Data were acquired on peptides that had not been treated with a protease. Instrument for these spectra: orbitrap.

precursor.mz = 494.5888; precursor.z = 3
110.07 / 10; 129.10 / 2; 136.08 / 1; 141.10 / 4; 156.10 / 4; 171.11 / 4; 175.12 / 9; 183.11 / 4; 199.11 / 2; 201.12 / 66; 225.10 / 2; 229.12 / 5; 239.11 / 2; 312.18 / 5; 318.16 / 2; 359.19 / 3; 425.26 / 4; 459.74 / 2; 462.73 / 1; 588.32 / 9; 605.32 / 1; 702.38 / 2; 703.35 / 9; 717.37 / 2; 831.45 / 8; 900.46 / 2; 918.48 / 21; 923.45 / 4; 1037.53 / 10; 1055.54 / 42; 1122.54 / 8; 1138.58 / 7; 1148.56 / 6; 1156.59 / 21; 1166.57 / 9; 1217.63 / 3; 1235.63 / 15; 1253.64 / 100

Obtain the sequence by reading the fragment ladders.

Neutral precursor mass: 1480.745 Da, from m/z 494.5888 at charge 3+.

Series: y; read from: C-terminus; start: water plus a proton (19.018):
y1 175.12: +156.10 = R
y2 312.18: +137.06 = H
y3 425.26: +113.08 = L/I
y4 588.32: +163.06 = Y
y5 703.35: +115.03 = D
y6 831.45: +128.10 = K
y7 918.48: +87.03 = S
y8 1055.54: +137.06 = H
y9 1156.59: +101.05 = T
y10 1253.64: +97.05 = P
The last y ion falls 228.11 short of MH+, which corresponds to tentatively D + L/I, or E + V, or M + P, order unknown

So far the sequence reads [gap 228.11]PTHSKDYLHR, with masses in place of the unread parts. L = Leu or Ile.

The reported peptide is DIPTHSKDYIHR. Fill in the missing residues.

228.11 = DI (calculated 228.111)
Calculated mass 1480.742 Da; observed 1480.745 Da.

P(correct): 99%
Fragment assignments: 1253.64: y10; 201.12: a2; 1055.54: y8; 1156.59: y9; 918.48: y7; 1235.63: y10-H2O; 1037.53: y8-H2O; 110.07: H immonium; 588.32: y4; 703.35: y5; 175.12: y1; 831.45: y6; 1138.58: y9-H2O; 312.18: y2; 229.12: b2; 425.26: y3; 171.11: internal-PT-CO; 239.11: internal-TH; 199.11: internal-PT; 900.46: y7-H2O; 459.74: y7++; 225.10: internal-HS; 136.08: Y immonium